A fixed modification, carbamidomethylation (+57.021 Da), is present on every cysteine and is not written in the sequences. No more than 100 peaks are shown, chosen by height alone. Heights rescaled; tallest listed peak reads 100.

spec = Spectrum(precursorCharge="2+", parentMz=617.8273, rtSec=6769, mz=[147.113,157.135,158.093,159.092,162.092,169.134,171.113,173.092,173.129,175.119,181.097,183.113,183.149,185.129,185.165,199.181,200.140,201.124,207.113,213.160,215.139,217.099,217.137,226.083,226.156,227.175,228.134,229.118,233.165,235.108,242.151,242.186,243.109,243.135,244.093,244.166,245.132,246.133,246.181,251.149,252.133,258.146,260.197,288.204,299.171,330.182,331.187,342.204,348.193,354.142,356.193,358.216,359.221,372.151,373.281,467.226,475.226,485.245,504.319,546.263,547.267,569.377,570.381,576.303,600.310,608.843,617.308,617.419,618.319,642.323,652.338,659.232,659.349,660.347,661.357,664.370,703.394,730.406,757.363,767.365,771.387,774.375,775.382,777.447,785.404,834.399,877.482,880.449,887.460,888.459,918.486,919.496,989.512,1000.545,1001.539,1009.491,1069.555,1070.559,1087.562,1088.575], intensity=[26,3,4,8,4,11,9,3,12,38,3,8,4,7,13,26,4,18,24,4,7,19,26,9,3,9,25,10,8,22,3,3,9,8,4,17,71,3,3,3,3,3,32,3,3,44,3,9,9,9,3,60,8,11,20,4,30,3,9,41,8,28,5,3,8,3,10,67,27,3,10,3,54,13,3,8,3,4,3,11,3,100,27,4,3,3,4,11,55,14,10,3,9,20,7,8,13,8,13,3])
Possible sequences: {"FSLIDLAGNER": "99%"}
Chemical formula: C54H87N15O18 | Explained intensity: 47% | Cleavages seen: 7 of 10 | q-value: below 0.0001 | Protein match: Kinesin-like protein KIF2A (KIF2A, O00139) | Organism: Homo sapiens | Precursor neutral mass: 1233.640 Da | Stretches of unproven order: F1-S2, G8-E10
Marked peaks: y1 = 175.12 | y4 = 475.23 | y5 = 546.26 | y6 = 659.35 | y7 = 774.38 | y8 = 887.46 | y9 = 1000.55 | b2 = 235.11 | b3 = 348.19 | b5 = 576.30 | y1-17 = 158.09 | y6-17 = 642.32 | y10-18 = 1069.56 | b2-18 = 217.10 | a2 = 207.11 | internal LA-28 = 157.14 | internal SL-28 = 173.13 | internal SL-18 = 183.11 | internal LA = 185.13 | internal LI-28 = 199.18 | internal SL = 201.12 | internal NE-18 = 226.08 | internal LI = 227.18 | internal ID = 229.12 | internal LAG = 242.15 | internal AGN = 243.11 | internal NE = 244.09 | internal LID = 342.20 | internal LAGN = 356.19 | internal AGNE = 372.15 | y5 13C = 547.27 | y6 13C = 660.35 | y7 13C = 775.38 | y8 13C = 888.46 | y10-18 13C = 1070.56

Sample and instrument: The sample material stems from Homo sapiens. Tryptic digests of meningeal cells; about 3 µg peptides on an Ultimate 3000 RSLCnano with in-house C18 column and 140 min gradient, coupled to a Q Exactive HF; data-dependent top-16 acquisition, positive mode, HCD. The sample: material: primary meningeal cells; extract: tryptic digest, total proteome. The protease here was trypsin. Data were collected on Q Exactive HF.